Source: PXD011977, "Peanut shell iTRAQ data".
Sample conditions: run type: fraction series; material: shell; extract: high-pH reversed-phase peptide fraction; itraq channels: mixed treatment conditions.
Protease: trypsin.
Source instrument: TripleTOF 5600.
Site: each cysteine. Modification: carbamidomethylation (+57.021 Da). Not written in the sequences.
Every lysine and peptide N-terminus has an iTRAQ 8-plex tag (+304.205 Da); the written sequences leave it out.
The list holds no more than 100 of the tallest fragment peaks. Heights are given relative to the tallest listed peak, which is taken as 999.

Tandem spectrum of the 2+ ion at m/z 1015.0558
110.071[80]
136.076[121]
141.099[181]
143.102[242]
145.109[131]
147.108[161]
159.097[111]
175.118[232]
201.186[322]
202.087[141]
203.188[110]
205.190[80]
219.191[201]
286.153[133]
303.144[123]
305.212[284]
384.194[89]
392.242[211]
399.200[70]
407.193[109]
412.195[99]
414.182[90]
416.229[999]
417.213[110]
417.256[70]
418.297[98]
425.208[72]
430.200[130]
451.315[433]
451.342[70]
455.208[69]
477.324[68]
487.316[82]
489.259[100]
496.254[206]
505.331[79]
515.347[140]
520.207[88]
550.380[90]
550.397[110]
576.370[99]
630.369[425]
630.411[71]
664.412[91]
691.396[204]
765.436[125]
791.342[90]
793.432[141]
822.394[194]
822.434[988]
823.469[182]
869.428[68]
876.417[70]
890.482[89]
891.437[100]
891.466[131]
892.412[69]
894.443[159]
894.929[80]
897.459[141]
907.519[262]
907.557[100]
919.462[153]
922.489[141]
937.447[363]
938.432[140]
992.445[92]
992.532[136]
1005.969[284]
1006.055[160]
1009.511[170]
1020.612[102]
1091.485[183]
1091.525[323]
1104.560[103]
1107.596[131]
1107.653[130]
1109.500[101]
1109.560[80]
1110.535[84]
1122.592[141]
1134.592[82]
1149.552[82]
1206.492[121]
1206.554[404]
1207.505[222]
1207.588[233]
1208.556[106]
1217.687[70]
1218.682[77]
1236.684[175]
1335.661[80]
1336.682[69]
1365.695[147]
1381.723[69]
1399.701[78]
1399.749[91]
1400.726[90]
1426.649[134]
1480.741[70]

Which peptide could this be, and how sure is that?
PLDYESINENVK
Estimated confidence: 99%

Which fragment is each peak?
{"imm. Y": 136.08, "intact tag": 305.21, "y1": 451.32, "b2": 515.35, "y2": 550.38, "b3": 630.37, "b4": 793.43, "y5-NH3": 890.48, "y5": 907.52, "b5": 922.49, "parent-H2O^2": 1006.06, "b6": 1009.51, "y6": 1020.61, "b7": 1122.59, "y8-H2O": 1218.68, "y8": 1236.68, "b9": 1365.70, "y9-H2O": 1381.72, "y9": 1399.75}

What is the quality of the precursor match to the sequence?
Against the calculated m/z of 1015.0567, the error is -0.9 ppm.

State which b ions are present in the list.
b2, b3, b4, b5, b6, b7 and b9.

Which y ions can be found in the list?
y1, y2, y5, y6, y8 and y9.

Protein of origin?
Aminotransferase class I/classII large domain-containing protein (Ahy_A05g025185, A0A444Z767), residues 5 to 16.